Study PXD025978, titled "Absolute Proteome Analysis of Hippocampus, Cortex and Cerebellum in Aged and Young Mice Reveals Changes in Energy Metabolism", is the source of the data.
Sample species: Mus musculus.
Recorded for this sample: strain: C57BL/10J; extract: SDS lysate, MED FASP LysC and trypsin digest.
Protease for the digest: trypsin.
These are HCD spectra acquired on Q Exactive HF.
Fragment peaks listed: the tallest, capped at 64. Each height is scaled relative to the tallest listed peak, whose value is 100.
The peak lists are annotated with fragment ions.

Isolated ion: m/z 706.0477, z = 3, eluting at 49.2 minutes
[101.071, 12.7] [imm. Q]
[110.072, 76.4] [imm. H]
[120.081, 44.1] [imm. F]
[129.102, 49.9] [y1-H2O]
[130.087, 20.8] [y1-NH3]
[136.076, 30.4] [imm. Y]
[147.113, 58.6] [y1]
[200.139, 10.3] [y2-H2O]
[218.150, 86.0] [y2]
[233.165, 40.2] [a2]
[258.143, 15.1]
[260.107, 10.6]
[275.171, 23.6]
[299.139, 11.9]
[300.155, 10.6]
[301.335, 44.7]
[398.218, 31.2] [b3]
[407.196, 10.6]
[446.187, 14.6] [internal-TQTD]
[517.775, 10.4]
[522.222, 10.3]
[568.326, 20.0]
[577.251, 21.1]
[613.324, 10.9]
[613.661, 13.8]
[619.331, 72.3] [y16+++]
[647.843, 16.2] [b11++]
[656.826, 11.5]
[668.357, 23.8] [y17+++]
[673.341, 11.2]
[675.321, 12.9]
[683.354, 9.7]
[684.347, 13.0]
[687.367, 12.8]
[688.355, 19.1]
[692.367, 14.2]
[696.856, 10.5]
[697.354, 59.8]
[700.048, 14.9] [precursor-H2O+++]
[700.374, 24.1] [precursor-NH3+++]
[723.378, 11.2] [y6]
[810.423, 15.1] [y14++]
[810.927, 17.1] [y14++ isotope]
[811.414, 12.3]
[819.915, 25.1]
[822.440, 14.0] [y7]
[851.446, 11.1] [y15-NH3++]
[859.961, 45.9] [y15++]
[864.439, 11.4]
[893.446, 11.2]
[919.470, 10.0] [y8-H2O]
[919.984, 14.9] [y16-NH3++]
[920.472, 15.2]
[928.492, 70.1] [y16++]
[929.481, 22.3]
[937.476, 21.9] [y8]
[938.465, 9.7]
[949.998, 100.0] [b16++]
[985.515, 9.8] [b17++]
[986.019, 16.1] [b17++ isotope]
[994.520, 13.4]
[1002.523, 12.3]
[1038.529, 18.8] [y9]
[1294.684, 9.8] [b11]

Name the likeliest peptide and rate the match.
LFHVRPVTQTDVYRADAK (prob. 99%)